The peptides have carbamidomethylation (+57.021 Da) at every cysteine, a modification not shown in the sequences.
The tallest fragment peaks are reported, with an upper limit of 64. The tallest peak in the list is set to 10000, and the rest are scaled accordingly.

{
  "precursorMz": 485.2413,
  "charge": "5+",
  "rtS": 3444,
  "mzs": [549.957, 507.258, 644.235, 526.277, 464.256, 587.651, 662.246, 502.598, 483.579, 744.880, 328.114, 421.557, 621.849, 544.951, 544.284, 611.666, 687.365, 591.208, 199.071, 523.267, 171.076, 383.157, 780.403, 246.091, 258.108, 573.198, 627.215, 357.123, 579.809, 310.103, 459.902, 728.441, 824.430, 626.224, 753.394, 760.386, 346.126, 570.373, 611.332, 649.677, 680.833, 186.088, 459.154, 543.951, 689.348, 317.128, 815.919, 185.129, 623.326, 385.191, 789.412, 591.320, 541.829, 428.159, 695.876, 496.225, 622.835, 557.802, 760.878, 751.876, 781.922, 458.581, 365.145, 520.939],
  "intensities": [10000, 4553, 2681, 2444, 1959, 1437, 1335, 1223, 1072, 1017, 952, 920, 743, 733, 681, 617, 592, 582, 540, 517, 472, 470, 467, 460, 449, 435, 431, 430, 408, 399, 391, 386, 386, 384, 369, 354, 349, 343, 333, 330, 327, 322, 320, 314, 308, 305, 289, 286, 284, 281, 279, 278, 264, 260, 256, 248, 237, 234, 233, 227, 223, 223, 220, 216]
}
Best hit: ESEMNAIAADMCTNARRVVRK
Assignment confidence: fairly high
Molecular formula: C96H168N34O33S3
Calculated mass: 2421.1675 Da
Intensity explained: 64%
From protein: Nucleus accumbens-associated protein 1 (NACC1, Q96RE7)
Position in protein: 453-473
Protein's organism: Homo sapiens
Explained peaks:
  695.876 y11²⁺
  464.256 y11³⁺
  753.394 y12²⁺
  502.598 y12³⁺
  526.277 y13³⁺
  824.430 y14²⁺
  549.957 y14³⁺
  587.651 y15³⁺
  611.332 y16³⁺
  346.126 b3
  591.208 b5
  662.246 b6
  541.829 y9-NH3²⁺
  621.849 y10-NH3²⁺
  687.365 y11-NH3²⁺
  744.880 y12-NH3²⁺
  780.403 y13-NH3²⁺
  815.919 y14-NH3²⁺
  199.071 b2-H2O
  328.114 b3-H2O
  459.154 b4-H2O
  573.198 b5-H2O
  644.235 b6-H2O
  185.129 internal AI
  186.088 internal NA
  246.091 internal MN
  258.108 internal AAD
  317.128 internal MNA
  611.666 y16³⁺+i

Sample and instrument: Sampled organism(s): Homo sapiens. Conditions of this sample: strain: U2OS; treatment: untreated; time: 0 h; extract: His10-SUMO-2 conjugate purification (denaturing). The enzyme used for digestion was trypsin. Spectra were acquired by HCD fragmentation.